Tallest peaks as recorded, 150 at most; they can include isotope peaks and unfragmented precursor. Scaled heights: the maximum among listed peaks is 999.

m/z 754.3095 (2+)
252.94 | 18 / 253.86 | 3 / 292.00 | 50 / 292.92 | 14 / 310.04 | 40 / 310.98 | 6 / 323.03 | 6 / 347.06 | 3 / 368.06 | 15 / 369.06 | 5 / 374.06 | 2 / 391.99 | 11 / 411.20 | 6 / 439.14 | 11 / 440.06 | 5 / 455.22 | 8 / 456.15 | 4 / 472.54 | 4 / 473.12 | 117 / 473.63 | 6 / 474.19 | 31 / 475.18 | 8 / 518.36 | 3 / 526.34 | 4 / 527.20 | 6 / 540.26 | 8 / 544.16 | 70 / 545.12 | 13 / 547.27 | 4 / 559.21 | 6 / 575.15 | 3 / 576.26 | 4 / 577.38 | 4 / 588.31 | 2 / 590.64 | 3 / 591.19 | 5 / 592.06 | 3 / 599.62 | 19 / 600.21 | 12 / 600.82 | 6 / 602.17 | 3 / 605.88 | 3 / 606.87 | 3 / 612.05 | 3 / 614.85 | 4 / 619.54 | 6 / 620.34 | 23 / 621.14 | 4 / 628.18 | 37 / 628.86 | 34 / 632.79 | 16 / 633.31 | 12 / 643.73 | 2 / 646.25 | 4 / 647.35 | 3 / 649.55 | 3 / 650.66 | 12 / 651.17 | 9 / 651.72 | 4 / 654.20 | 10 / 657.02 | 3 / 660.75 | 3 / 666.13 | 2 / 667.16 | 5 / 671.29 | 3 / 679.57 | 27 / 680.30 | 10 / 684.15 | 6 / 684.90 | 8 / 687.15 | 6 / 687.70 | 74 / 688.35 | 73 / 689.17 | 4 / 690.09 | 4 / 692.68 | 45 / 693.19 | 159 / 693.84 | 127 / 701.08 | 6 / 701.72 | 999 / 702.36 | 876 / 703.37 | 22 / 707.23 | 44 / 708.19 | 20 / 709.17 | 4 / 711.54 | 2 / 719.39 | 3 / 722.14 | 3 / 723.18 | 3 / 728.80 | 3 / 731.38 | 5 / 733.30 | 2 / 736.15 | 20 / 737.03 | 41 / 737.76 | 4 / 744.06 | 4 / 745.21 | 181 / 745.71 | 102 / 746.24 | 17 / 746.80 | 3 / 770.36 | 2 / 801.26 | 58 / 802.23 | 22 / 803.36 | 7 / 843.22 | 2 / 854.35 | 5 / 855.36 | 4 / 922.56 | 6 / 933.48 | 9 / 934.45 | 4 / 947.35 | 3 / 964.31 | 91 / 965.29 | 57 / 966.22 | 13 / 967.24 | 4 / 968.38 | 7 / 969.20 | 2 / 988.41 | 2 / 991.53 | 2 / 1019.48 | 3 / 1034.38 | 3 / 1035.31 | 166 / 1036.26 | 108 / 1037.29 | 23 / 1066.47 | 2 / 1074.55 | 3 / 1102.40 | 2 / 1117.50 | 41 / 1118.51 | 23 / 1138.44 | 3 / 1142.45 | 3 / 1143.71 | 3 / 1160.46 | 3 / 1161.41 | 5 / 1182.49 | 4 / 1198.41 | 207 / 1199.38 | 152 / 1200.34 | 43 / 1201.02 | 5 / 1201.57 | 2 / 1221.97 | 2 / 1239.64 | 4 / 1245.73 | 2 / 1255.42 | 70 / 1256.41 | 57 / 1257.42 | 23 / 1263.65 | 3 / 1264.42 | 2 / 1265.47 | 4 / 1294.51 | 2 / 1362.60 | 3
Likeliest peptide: HSGEENFYAYGFS
Probability correct: 99%
PTMs: none; Formula: C69H86N16O23; Monoisotopic mass: 1506.6052 Da; Matched intensity: 55%; Bond coverage: 6 of 12; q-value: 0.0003; From protein: C4b-binding protein alpha chain (C4BPA, P04003); Position in protein: 186-198; Precursor neutral mass: 1506.604 Da; Stretches of unproven order: H1-F7
Peak labels:
y3-18	292.00
y3	310.04
y4	473.12
y5	544.16
y5+i	545.12
b11^2	628.18
b12-17^2 or b12-18^2	693.19
b12^2	701.72
y6	707.23
y6+i	708.19
p-18^2	745.21
b7	801.26
b7+i	802.23
b8	964.31
b8+i	965.29
b9	1035.31
b9+i	1036.26
b10	1198.41
b10+i	1199.38
b11	1255.42
b11+i	1256.41

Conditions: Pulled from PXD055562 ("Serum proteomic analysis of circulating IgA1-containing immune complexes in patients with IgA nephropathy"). Origin (species): Homo sapiens. The peptides come from proteins digested with trypsin. Measurements were performed with LTQ Orbitrap Velos as the instrument. Fragments were measured at unit resolution, so match them within 0.5 m/z.